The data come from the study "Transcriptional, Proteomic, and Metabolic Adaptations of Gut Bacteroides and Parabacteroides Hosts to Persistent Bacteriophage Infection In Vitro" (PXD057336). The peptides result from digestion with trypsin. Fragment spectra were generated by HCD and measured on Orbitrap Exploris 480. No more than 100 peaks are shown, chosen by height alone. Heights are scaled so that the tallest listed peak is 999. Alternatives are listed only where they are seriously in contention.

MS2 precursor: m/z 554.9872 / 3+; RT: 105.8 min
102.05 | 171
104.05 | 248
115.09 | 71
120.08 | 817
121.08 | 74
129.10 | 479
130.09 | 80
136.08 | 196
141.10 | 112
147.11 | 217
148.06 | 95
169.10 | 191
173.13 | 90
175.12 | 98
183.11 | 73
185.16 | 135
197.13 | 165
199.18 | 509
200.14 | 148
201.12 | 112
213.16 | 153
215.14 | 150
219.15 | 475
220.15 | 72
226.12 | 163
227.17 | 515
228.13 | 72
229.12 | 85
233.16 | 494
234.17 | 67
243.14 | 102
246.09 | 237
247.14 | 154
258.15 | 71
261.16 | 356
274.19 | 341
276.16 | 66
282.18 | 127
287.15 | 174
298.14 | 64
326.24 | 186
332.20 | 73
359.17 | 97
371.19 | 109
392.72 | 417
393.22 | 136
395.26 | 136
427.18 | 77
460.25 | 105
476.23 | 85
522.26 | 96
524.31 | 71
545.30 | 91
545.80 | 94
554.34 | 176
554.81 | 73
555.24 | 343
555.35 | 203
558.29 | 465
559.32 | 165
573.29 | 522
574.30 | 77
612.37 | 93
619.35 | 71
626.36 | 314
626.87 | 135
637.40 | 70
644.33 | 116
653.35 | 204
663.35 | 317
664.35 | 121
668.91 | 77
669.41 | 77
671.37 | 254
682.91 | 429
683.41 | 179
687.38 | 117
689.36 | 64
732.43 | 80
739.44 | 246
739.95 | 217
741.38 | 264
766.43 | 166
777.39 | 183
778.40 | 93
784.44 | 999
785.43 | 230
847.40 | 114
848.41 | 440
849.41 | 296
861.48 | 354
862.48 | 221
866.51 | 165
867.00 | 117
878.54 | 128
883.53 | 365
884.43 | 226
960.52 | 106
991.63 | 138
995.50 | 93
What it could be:
* ELEPALLLPQVADVR [0.99]
PTMs: none | Molecular formula: C75H127N19O23 | Theoretical neutral mass: 1661.9352 Da | Precursor mass error: +2.7 ppm | Share of listed intensity explained: 17% | Bond coverage: 9 of 14 | Neutral mass: 1661.940 Da | Residues whose order the peaks leave open: E1-L2, E3-L6, A12-D13
Fragment ions: a1 = 102.05 | y1 = 175.12 | a2 = 215.14 | b2 = 243.14 | y2 = 274.19 | y7²⁺ = 392.72 | y7²⁺ isotope = 393.22 | y4 = 460.25 | b5-H2O = 522.26 | y5 = 559.32 | b6 = 653.35 | y6 = 687.38 | b7 = 766.43 | y7 = 784.44
Looks chimeric with: LLVILPEANK, 2+, precursor 555.35. Ions: y1 = 147.11 | b2 = 227.17 | b3 = 326.24 | y5 = 558.29 | y6 = 671.37 | y8 = 883.53